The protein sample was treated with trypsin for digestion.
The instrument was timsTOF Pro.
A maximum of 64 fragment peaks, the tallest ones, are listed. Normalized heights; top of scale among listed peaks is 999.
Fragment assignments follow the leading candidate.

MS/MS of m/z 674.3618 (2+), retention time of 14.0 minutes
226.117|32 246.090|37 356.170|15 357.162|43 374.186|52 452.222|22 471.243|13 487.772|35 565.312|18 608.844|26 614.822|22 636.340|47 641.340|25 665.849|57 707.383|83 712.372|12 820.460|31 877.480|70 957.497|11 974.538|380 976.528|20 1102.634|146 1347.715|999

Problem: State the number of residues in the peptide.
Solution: 12 residues long.

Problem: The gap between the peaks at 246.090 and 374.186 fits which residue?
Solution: Here the gap is 128.096, a match for lysine (K) with its residue mass of 128.095.

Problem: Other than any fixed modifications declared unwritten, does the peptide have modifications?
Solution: The answer is no.

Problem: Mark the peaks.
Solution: y3 (452.222) | y4 (565.312) | y5 (636.340) | y6 (707.383) | y7 (820.460) | y8 (877.480) | y9 (974.538) | y9 2+ (487.772) | y10 (1102.634) | y11 2+ (608.844) | b2 (246.090) | b3 (374.186) | b4 (471.243) | b6 (641.340) | b7 (712.372) | y9-NH3 (957.497) | b3-H2O (356.170) | b3-NH3 (357.162) | precursor-NH3 2+ (665.849) | precursor (1347.715)

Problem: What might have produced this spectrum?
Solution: MNKPGLAALNYR
How sure: 0.99

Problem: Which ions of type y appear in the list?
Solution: y3, y4, y5, y6, y7, y8, y9, y10 and y11.

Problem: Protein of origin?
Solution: TPR repeat-containing protein (Amuc_1776, B2UMN8), residues 628 to 639.